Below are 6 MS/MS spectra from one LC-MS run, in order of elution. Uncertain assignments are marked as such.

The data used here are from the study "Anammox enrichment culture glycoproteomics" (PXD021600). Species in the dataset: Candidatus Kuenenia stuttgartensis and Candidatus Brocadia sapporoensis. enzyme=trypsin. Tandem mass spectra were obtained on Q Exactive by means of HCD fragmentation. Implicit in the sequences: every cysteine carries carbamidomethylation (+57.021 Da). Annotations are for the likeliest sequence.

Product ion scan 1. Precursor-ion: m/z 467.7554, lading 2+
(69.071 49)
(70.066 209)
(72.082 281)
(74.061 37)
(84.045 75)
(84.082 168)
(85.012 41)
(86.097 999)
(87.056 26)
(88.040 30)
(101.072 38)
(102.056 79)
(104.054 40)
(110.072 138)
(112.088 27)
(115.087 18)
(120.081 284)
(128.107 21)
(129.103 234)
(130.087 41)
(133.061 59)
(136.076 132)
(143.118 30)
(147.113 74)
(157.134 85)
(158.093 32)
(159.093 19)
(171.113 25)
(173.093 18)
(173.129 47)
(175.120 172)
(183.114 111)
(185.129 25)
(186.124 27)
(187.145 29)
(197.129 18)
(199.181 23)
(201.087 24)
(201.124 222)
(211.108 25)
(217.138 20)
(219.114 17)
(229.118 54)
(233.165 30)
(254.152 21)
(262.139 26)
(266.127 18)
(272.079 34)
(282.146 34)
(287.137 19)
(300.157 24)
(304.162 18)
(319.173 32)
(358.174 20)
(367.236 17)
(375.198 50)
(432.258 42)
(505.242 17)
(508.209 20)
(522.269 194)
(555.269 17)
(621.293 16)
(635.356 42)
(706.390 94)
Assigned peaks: y1 = 175.12, y2 = 304.16, y3 = 375.20, y4 = 522.27, y5 = 635.36, y6 = 706.39, b2 = 229.12, b3 = 300.16, y1-NH3 = 158.09, y2-NH3 = 287.14, y3-NH3 = 358.17, y4-NH3 = 505.24, b2-H2O = 211.11, b3-H2O = 282.15, a1 = 102.06, a2 = 201.12, internal-VA-CO = 143.12, internal-AI-CO = 157.13, internal-VA = 171.11, internal-AE-CO = 173.09, internal-AI = 185.13, internal-AE = 201.09, internal-FA = 219.11, imm. V = 72.08, imm. E-H2O = 84.05, imm. L/I = 86.10, imm. R-NH3 = 112.09, imm. F = 120.08
Top candidate: EVAIFAER
Probability: 95%
Calculated mass: 933.4920 Da | Intensity explained: 61%

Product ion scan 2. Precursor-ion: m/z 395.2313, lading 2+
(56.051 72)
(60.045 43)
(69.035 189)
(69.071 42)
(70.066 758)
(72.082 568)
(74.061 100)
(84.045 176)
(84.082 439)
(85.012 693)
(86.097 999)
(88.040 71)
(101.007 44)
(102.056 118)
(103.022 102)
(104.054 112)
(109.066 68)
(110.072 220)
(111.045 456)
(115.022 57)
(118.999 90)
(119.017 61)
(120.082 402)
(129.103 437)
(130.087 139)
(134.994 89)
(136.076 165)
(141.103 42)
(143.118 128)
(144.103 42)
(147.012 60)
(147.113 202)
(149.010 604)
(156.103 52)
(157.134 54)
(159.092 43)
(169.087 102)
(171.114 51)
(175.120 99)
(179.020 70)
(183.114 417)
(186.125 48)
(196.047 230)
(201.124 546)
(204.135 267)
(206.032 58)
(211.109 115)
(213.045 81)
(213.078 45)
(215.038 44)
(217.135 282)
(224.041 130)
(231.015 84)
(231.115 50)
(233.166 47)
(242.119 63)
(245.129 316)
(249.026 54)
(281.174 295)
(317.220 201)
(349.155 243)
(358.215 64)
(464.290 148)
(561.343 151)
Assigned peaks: y1 = 147.11, y2 = 204.14, y3 = 317.22, y4 = 464.29, y5 = 561.34, y5²⁺ = 281.17, y1-H2O = 129.10, y1-NH3 = 130.09, y2-H2O = 186.13, b2-H2O = 211.11, a1 = 102.06, a2 = 201.12, internal-LG-CO = 143.12, internal-LG = 171.11, internal-PF-CO = 217.14, internal-PF = 245.13, internal-PFL = 358.22, imm. P = 70.07, imm. V = 72.08, imm. E-H2O = 84.05, imm. K-NH3 = 84.08, imm. L/I = 86.10, imm. F = 120.08
Top candidate: EVPFLGK
Probability: 90%
Calculated mass: 788.4432 Da | Intensity explained: 56%

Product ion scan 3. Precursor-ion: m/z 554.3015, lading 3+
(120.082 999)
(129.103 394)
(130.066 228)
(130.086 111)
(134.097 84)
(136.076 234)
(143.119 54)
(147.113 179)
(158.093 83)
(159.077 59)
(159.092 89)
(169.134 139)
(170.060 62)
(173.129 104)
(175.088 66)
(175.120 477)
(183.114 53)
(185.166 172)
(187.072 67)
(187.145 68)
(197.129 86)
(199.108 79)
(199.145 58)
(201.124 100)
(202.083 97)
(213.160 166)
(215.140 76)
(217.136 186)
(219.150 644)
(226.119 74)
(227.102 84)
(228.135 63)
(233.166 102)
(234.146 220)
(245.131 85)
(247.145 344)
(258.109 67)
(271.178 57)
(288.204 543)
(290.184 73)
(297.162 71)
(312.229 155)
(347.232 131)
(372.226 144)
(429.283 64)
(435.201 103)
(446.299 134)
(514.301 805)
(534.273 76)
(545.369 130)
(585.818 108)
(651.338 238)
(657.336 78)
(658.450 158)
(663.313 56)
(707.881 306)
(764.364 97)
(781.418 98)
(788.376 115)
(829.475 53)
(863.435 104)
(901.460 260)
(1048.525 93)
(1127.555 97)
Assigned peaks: y1 = 175.12, y2 = 288.20, y4 = 514.30, y10²⁺ = 585.82, y11²⁺ = 651.34, y12²⁺ = 707.88, y13²⁺ = 781.42, b2 = 247.15, y1-NH3 = 158.09, y2-NH3 = 271.18, a2 = 219.15, internal-LT-CO = 187.15, internal-LT-H2O = 197.13, internal-PE-CO = 199.11, internal-LT = 215.14, internal-LM-CO = 217.14, internal-PE = 227.10, internal-NL = 228.14, internal-LM = 245.13, imm. F = 120.08
Top candidate: VFLMGNLTRDPELR
Probability: 98%
Calculated mass: 1659.8767 Da | Intensity explained: 51%

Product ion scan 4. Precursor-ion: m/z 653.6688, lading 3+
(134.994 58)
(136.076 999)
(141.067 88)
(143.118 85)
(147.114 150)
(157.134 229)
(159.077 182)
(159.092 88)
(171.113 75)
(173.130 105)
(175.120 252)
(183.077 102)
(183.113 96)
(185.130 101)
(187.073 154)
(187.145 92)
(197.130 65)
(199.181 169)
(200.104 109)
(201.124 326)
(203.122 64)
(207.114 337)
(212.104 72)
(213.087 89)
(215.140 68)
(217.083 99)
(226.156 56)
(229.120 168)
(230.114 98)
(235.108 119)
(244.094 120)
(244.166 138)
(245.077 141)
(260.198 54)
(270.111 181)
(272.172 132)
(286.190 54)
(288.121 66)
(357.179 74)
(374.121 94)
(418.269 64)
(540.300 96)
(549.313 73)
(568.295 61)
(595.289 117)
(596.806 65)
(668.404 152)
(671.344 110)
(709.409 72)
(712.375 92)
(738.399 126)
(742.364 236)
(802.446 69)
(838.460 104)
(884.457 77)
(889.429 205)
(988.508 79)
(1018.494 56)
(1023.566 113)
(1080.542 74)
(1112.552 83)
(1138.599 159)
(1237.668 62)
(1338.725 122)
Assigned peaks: y1 = 147.11, y2 = 260.20, y4 = 418.27, y5 = 549.31, y6 = 712.38, y8 = 884.46, y10 = 1112.55, b2 = 200.10, y4-NH3²⁺ = 201.12, b2-NH3 = 183.08, internal-NEI = 357.18, imm. Y = 136.08
Top candidate: AQNEIKYPMTAYMSALK
Probability: 90%
Calculated mass: 1957.9642 Da | Intensity explained: 27%
Further peaks fit a co-eluting peptide: DATQFFTSTMR [z=2] - y1 = 175.12, b2 = 187.07, b3 = 288.12, y5 = 595.29, y6 = 742.36, y7 = 889.43

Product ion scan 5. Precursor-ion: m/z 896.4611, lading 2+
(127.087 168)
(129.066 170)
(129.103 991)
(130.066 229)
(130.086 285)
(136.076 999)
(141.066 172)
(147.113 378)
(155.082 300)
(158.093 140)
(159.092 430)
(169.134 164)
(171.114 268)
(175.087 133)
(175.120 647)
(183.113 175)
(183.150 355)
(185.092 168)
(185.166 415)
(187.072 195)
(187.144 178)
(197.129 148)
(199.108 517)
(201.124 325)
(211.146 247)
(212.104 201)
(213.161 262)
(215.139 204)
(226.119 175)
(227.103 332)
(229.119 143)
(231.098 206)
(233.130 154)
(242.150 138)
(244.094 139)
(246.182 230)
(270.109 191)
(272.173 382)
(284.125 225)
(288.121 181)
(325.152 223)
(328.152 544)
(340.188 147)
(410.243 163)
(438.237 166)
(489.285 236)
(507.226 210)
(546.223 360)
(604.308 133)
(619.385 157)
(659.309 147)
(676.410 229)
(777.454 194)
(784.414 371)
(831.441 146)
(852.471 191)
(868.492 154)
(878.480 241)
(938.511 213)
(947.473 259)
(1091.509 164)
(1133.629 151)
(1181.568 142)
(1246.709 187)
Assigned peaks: none made
Top candidate: unassigned

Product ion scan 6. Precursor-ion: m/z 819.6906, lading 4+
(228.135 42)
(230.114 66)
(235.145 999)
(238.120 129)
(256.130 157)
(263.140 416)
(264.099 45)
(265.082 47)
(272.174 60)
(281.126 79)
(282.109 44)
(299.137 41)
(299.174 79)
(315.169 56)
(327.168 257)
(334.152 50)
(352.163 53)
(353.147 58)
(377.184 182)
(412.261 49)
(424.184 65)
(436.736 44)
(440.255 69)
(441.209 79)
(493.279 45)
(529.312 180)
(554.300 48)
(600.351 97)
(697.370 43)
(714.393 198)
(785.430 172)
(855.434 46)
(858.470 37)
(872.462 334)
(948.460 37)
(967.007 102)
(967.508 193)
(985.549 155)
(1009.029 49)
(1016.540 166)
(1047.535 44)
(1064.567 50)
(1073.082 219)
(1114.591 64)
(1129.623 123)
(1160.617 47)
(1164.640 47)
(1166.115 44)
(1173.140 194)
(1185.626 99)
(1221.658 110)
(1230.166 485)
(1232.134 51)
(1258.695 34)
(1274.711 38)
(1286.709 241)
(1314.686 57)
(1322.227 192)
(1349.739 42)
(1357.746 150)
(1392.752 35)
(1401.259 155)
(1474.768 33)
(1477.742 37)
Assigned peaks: none made
Top candidate: no reliable match